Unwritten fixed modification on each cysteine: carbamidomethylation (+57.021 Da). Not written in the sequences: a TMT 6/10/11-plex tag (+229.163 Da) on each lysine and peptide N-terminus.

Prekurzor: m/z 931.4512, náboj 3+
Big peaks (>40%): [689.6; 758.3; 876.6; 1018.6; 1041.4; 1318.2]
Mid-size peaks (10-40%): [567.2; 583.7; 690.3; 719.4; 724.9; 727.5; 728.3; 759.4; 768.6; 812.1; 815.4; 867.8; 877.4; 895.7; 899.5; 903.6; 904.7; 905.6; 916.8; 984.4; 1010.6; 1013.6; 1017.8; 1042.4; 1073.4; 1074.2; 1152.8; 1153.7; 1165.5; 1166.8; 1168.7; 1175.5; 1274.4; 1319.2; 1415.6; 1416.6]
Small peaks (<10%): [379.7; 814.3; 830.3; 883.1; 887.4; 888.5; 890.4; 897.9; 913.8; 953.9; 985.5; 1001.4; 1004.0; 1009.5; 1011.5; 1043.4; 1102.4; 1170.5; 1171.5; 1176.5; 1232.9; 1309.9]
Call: VERPYSGFPDASSEGPEPTQGEAR, confident
PTMs: only the fixed ones; Molecular formula: C117[13C]4H183N32[15N]O43; Monoisotopic mass: 2791.3252 Da; Share of listed intensity explained: 46%; Bonds covered: 12 of 23; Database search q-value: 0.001; Source protein: Caveolae-associated protein 1 (Cavin1, O54724); Location: 9-32; Species: Mus musculus; Termini: one end was not made by the enzyme; Stretches of unproven order: V1-S6, G7-F8, P9-D10, P18-E22
Peak annotations:
758.3 → y7
379.7 → y7(2+)
887.4 → y8
984.4 → y9
1041.4 → y10
1170.5 → y11
1415.6 → y14
814.3 → y16(2+)
916.8 → y18(2+)
1165.5 → b8
689.6 → b10(2+)
724.9 → b11(2+)
768.6 → b12(2+)
812.1 → b13(2+)
876.6 → b14(2+)
953.9 → b16(2+)
1017.8 → b17(2+)
1274.4 → b22(2+)
1309.9 → b23(2+)
1001.4 → b7-17
759.4 → y7 13C
985.5 → y9 13C
1042.4 → y10 13C
1171.5 → y11 13C
1416.6 → y14 13C

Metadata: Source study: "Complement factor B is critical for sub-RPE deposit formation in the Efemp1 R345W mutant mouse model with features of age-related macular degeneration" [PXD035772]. Sample from Mus musculus. Whole eyes minus lens; reduction, alkylation, ethanol-chloroform precipitation, trypsin digestion, TMT11 labelling, pooled, high-pH reversed-phase fractionation into 12 fractions, SPS-MS3 on Orbitrap Fusion Lumos. Cleavage enzyme: trypsin. Run on Orbitrap Fusion Lumos, fragmented with CID. Expect fragment mass errors of up to 0.5 m/z.